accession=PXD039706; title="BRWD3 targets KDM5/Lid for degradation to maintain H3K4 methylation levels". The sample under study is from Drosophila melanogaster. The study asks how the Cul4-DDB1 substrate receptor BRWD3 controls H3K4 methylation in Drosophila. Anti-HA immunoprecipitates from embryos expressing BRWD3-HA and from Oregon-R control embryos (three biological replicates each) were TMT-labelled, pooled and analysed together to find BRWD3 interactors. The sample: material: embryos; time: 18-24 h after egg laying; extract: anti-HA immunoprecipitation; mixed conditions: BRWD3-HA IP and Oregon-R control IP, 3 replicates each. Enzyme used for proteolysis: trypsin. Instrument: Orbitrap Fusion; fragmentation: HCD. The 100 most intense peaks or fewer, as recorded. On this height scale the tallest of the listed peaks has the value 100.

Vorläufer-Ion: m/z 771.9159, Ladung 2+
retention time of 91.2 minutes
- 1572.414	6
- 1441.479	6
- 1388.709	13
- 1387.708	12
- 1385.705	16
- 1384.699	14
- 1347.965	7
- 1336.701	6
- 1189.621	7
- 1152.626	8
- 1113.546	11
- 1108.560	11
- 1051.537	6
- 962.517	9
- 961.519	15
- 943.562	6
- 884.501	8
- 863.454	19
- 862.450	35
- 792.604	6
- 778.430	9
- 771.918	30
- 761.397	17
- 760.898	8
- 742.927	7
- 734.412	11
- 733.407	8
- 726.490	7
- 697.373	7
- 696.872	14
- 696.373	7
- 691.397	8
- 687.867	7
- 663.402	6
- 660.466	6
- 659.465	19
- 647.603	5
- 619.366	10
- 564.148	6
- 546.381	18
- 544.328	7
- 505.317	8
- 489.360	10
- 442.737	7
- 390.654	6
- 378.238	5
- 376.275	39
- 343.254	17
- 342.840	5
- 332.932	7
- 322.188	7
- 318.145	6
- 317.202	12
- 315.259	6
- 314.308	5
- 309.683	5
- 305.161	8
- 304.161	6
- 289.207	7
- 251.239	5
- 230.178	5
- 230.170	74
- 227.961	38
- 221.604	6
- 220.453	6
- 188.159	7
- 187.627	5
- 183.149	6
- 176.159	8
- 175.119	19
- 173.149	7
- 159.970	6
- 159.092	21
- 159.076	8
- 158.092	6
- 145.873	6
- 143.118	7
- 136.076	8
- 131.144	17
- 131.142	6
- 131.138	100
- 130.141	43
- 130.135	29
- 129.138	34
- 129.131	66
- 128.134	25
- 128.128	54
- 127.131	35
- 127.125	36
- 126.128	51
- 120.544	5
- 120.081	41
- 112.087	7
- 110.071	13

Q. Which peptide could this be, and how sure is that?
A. [TMT6plex]-SLGGFSWSGIFR (99%)

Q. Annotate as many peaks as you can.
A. 175.119 y1, 322.188 y2, 1113.546 y10, 317.202 b1, 544.328 b4, 691.397 b5, 778.430 b6, 1051.537 b8, 1108.560 b9, 158.092 y1-NH3, 305.161 y2-NH3, 289.207 a1, 663.402 a5, 771.918 precursor++, 112.087 immonium R-NH3, 120.081 immonium F, 159.092 immonium W, 230.170 cleaved tag, 126.128 tag reporter, 127.125 tag reporter, 127.131 tag reporter, 128.128 tag reporter, 128.134 tag reporter, 129.131 tag reporter, 129.138 tag reporter, 130.135 tag reporter, 130.141 tag reporter, 131.138 tag reporter, 131.142 tag reporter, 131.144 tag reporter

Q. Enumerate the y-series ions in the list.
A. y1, y2 and y10.

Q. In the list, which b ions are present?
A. b1, b4, b5, b6, b8 and b9.